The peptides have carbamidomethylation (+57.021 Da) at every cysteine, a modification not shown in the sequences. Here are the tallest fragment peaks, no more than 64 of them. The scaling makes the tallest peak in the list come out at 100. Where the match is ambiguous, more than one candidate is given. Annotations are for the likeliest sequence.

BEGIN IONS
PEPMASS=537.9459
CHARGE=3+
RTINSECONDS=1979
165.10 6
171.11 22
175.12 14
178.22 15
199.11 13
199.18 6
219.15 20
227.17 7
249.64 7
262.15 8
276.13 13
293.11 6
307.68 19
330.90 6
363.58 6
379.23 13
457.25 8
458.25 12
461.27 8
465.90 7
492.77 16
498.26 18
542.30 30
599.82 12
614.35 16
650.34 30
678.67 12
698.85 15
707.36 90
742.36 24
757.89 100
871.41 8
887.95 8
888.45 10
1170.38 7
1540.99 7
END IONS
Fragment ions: 171.11 a2 | 175.12 y1 | 199.11 b2 | 307.68 y4(2+) | 457.25 y7(2+) | 458.25 y3 | 492.77 y8(2+) | 542.30 y9(2+) | 599.82 y10(2+) | 614.35 y4 | 650.34 y11(2+) | 698.85 y12-NH3(2+) | 707.36 y12(2+) | 757.89 y13(2+)
Candidate: PTNTDVAALDRPWR
Estimated confidence: firm, 99%
Mods: none
Elemental formula: C70H110N22O22
Calculated monoisotopic mass: 1610.8165 Da
Mass error: -0.4 ppm
Bonds covered: 10 of 13
From protein: Xaa-Pro dipeptidyl-peptidase C-terminal domain-containing protein (MSMEI_5144, I7FRY2)
Residues: 2-15
Organism: Mycolicibacterium smegmatis
Observed mass: 1610.816 Da

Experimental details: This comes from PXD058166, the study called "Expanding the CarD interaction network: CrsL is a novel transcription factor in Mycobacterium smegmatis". Origin (species): Mycolicibacterium smegmatis. Conditions of this sample: material: cells; genotype: CarD-FLAG; treatment: anhydrotetracycline induction; dose: 1 ng/mL anhydrotetracycline; time: stationary phase (24 h); medium: Middlebrook 7H9 with 0.2% glycerol and 0.05% Tween 80; extract: anti-FLAG immunoprecipitation eluate. Proteins were cut into peptides with trypsin. The measurements used Orbitrap Fusion Lumos as the mass spectrometer and HCD for fragmentation.